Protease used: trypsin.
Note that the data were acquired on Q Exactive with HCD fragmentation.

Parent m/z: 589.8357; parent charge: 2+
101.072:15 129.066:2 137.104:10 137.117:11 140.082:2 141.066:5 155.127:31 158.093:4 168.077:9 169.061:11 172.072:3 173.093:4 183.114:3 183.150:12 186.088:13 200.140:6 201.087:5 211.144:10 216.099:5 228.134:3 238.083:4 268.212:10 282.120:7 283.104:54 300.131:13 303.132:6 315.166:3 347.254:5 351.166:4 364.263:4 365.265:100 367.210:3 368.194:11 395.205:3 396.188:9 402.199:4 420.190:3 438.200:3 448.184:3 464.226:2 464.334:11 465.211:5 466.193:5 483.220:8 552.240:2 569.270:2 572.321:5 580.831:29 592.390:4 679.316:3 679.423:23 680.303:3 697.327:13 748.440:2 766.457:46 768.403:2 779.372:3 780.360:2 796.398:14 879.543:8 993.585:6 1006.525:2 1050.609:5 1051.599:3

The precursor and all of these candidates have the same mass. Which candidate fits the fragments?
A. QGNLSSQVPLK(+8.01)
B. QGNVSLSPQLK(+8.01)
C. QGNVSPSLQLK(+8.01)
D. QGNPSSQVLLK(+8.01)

Answer: A
Matching the b and y ions to the spectrum gives 12 for A, 7 for B, 7 for C and 7 for D.

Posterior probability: 99%
Assigned peaks: 101.07 = a1+, 137.12 = y1-H2O+, 155.13 = y1+, 158.09 = a2+, 168.08 = b2-H2O+, 169.06 = b2-NH3+, 172.07 = internal GN, 183.15 = internal PL-CO, 186.09 = b2+, 200.14 = internal NL-CO, 211.14 = internal PL, 216.10 = internal SQ, 228.13 = internal NL, 268.21 = y2+, 282.12 = b3-H2O+, 283.10 = b3-NH3+, 300.13 = b3+, 303.13 = internal SSQ, 315.17 = internal NLS, 347.25 = y3-H2O+, 365.27 = y3+, 395.21 = b4-H2O+, 396.19 = b4-NH3+, 402.20 = internal NLSS, 464.33 = y4+, 483.22 = b5-NH3+, 569.27 = b6-H2O+, 580.83 = precursor-H2O++, 592.39 = y5+, 679.42 = y6+, 697.33 = b7-H2O+, 748.44 = y7-H2O+, 766.46 = y7+, 796.40 = b8-H2O+, 879.54 = y8+, 993.59 = y9+, 1006.53 = b10-H2O+, 1050.61 = y10+